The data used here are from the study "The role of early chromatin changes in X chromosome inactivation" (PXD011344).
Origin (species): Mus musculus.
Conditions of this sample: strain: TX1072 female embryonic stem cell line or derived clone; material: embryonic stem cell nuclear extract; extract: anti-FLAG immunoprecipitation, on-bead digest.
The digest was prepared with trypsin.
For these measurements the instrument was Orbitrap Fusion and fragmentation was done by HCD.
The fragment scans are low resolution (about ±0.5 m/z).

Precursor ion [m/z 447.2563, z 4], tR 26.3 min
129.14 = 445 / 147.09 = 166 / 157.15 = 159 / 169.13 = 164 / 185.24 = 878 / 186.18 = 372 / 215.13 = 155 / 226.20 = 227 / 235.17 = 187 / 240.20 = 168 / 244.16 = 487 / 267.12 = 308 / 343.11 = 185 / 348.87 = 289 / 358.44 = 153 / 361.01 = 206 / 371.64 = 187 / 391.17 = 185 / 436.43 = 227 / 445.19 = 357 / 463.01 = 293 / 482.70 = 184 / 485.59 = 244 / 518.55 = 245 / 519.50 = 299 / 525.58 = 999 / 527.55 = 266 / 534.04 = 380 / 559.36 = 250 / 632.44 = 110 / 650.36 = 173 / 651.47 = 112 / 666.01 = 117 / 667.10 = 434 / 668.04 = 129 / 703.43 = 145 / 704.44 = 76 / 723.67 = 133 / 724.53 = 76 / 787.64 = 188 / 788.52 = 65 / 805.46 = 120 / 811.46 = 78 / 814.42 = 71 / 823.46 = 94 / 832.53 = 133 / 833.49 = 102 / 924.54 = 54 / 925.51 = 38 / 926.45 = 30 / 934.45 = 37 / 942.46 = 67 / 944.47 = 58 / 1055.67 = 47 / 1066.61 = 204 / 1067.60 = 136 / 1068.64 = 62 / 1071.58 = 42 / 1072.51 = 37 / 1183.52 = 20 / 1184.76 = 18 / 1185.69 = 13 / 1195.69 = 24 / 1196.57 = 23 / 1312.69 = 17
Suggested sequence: LVGAIHEPHEAIKFPK, 0.99
Error: +1.3 ppm
Cleavages seen: 12 of 15
Protein: Unconventional myosin-Va (Myo5c, E9Q1F5)
Location: 1278-1293
Taxon: Mus musculus
Neutral mass: 1784.996 Da
Fragment assignments: y(1)-18 at 129.14; y(1) at 147.09; a(2) at 185.24; y(2)-18 at 226.20; y(2) at 244.16; b(7)(2+) at 361.01; y(3) at 391.17; b(5)-18 at 436.43; y(11)(3+) at 445.19; y(12)(3+) at 482.70; y(8)(2+) at 485.59; y(4) or y(14)-18(3+) at 519.50; y(14)(3+) at 525.58; y(9)(2+) at 534.04; y(5) at 632.44; y(11)(2+) at 667.10; y(6) at 703.43; y(6) 13C at 704.44; y(12)(2+) at 723.67; y(14)(2+) at 787.64; b(15)-18(2+) at 811.46; y(7)-18 at 814.42; y(7) at 832.53; y(9) at 1066.61; y(9) 13C at 1067.60; y(10) at 1195.69